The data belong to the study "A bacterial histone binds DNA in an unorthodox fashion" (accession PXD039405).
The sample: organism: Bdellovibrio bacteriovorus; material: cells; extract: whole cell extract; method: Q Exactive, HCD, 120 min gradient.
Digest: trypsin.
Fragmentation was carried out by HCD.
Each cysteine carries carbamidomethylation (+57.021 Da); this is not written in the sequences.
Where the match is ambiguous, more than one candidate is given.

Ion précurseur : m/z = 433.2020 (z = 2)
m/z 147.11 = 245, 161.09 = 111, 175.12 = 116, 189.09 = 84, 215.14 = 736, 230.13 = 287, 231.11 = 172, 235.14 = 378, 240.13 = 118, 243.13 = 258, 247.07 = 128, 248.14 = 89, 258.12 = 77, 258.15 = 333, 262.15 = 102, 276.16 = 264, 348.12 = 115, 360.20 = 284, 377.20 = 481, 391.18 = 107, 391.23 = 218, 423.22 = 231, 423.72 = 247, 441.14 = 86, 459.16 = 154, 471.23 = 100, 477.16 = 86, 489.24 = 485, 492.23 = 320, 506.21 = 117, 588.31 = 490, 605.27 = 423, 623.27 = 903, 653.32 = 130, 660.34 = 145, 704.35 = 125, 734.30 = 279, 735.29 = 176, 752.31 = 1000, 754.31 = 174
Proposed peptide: IEMDTEK
Assignment confidence: near certain
Close rivals: -
Modifications: none | Elemental formula: C35H60N8O15S | Calculated mass: 864.3899 Da | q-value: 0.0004 | From protein: Glycine cleavage system H protein (gcvH, A0A1Z3NBC6) | Protein positions: 105-111
Peak labels:
147.11: y1
276.16: y2
377.20: y3
492.23: y4
623.27: y5
752.31: y6
243.13: b2
258.15: y2-H2O
734.30: y6-H2O
215.14: a2
247.07: internal MD
348.12: internal MDT
477.16: internal EMDT